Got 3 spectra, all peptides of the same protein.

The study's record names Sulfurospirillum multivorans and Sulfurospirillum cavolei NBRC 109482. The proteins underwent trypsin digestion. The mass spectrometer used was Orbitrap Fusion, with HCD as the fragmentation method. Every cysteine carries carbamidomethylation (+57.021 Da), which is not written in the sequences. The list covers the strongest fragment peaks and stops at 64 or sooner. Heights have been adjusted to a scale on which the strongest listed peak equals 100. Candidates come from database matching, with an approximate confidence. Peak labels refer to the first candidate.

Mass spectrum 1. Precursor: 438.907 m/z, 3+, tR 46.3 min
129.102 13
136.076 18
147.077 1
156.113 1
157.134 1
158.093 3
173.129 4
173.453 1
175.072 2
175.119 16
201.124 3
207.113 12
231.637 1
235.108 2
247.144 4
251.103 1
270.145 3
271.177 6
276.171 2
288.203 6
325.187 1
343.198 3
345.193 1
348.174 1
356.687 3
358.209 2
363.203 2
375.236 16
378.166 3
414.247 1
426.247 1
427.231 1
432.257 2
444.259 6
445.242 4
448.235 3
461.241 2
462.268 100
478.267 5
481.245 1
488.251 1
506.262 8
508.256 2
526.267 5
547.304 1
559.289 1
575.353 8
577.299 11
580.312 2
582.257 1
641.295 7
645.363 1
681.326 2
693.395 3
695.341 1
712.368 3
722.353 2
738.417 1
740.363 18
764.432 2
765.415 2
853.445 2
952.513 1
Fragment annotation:
m/z 175.119: y1 +R
m/z 288.203: y2 +I
m/z 375.236: y3 +S
m/z 575.353: y5 +IS
m/z 738.417: y6 +Y
m/z 952.513: y8 +VD
m/z 235.108: b2 +SF
m/z 363.203: b3 +K
m/z 462.268: b4 +V
m/z 231.637: b4^2
m/z 577.299: b5 +D
m/z 740.363: b6 +Y
m/z 853.445: b7 +I
m/z 427.231: b7^2
m/z 158.093: y1-NH3
m/z 271.177: y2-NH3
m/z 358.209: y3-NH3
m/z 345.193: b3-H2O
m/z 444.259: b4-H2O
m/z 445.242: b4-NH3
m/z 559.289: b5-H2O
m/z 722.353: b6-H2O
m/z 207.113: a2
m/z 712.368: a6
m/z 147.077: internal SS-CO
m/z 173.129: internal IS-CO
m/z 175.072: internal SS
m/z 201.124: internal IS
m/z 276.171: internal FK
m/z 343.198: internal KVD
m/z 378.166: internal VDY
m/z 506.262: internal KVDY
m/z 136.076: Y immonium
Best match: SFKVDYISSIR, very high

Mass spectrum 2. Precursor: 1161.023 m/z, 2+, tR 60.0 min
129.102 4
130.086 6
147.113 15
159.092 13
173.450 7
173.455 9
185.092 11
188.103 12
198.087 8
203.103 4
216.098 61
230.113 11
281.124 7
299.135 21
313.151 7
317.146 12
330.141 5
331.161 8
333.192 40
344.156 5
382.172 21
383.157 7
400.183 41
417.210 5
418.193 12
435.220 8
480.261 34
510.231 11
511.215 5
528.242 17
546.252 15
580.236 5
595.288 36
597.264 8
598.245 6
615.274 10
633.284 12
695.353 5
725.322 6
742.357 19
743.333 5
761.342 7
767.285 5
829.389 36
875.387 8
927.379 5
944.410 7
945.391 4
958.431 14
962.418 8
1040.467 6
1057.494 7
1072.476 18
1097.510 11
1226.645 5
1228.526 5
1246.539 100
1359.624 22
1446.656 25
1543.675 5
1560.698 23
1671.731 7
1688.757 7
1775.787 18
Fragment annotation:
m/z 147.113: y1 +K
m/z 333.192: y2 +W
m/z 480.261: y3 +F
m/z 595.288: y4 +D
m/z 742.357: y5 +F
m/z 829.389: y6 +S
m/z 958.431: y7 +E
m/z 1072.476: y8 +N
m/z 1246.539: y10 +SS
m/z 1359.624: y11 +I
m/z 1446.656: y12 +S
m/z 1560.698: y13 +N
m/z 1688.757: y14 +Q
m/z 1775.787: y15 +S
m/z 216.098: b2 +NT
m/z 317.146: b3 +T
m/z 418.193: b4 +T
m/z 546.252: b5 +Q
m/z 633.284: b6 +S
m/z 761.342: b7 +Q
m/z 875.387: b8 +N
m/z 962.418: b9 +S
m/z 129.102: y1-H2O
m/z 130.086: y1-NH3
m/z 1228.526: y10-H2O
m/z 1543.675: y13-NH3
m/z 1671.731: y14-NH3
m/z 198.087: b2-H2O
m/z 299.135: b3-H2O
m/z 400.183: b4-H2O
m/z 528.242: b5-H2O
m/z 615.274: b6-H2O
m/z 743.333: b7-H2O
m/z 944.410: b9-H2O
m/z 945.391: b9-NH3
m/z 1057.494: b10-H2O
m/z 188.103: a2
m/z 185.092: internal TT-H2O
m/z 203.103: internal TT
m/z 230.113: internal TQ
m/z 313.151: internal TTQ-H2O
m/z 330.141: internal SQN
m/z 331.161: internal TTQ
m/z 344.156: internal QSQ
m/z 159.092: W immonium
Best match: NTTTQSQNSISSNESFDFWK, very high

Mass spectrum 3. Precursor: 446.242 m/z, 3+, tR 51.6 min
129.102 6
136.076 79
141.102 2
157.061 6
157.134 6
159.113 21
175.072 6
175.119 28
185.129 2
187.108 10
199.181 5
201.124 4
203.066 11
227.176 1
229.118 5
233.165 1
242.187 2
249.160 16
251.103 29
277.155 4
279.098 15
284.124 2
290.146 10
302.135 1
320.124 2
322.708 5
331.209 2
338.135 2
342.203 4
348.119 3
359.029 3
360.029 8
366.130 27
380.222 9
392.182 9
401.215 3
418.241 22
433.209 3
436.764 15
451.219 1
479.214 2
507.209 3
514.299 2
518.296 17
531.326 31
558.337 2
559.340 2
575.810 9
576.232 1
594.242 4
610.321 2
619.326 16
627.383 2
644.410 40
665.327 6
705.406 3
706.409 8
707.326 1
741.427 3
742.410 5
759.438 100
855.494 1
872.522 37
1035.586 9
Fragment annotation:
m/z 175.119: y1 +R
m/z 290.146: y2 +D
m/z 418.241: y3 +K
m/z 531.326: y4 +L
m/z 644.410: y5 +L
m/z 322.708: y5^2
m/z 759.438: y6 +D
m/z 380.222: y6^2
m/z 872.522: y7 +I
m/z 436.764: y7^2
m/z 1035.586: y8 +Y
m/z 518.296: y8^2
m/z 575.810: y9^2 +D
m/z 619.326: y10^2 +S
m/z 187.108: b2 +VS
m/z 302.135: b3 +D
m/z 401.215: y3-NH3
m/z 514.299: y4-NH3
m/z 627.383: y5-NH3
m/z 741.427: y6-H2O
m/z 742.410: y6-NH3
m/z 855.494: y7-NH3
m/z 610.321: y10-H2O^2
m/z 284.124: b3-H2O
m/z 159.113: a2
m/z 175.072: internal SD-CO
m/z 199.181: internal LL-CO
m/z 201.124: internal ID-CO
m/z 203.066: internal SD
m/z 227.176: internal LL
m/z 229.118: internal ID
m/z 242.187: internal LK
m/z 249.160: internal YI-CO
m/z 251.103: internal DY-CO
m/z 277.155: internal YI
m/z 279.098: internal DY
m/z 342.203: internal IDL
m/z 348.119: internal SDY-H2O
m/z 366.130: internal SDY
m/z 392.182: internal DYI
m/z 479.214: internal SDYI
m/z 507.209: internal DYID
m/z 136.076: Y immonium
Best match: VSDYIDLLKDR, very high

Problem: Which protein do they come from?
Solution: Type II secretion system protein D (SMUL_1492, A0AA86AN03, Sulfurospirillum multivorans).

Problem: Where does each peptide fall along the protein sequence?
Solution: SFKVDYISSIR (121-131), NTTTQSQNSISSNESFDFWK (155-174), VSDYIDLLKDR (217-227).

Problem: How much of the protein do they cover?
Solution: The peptides cover 42 of the 510 residues, i.e. 8%.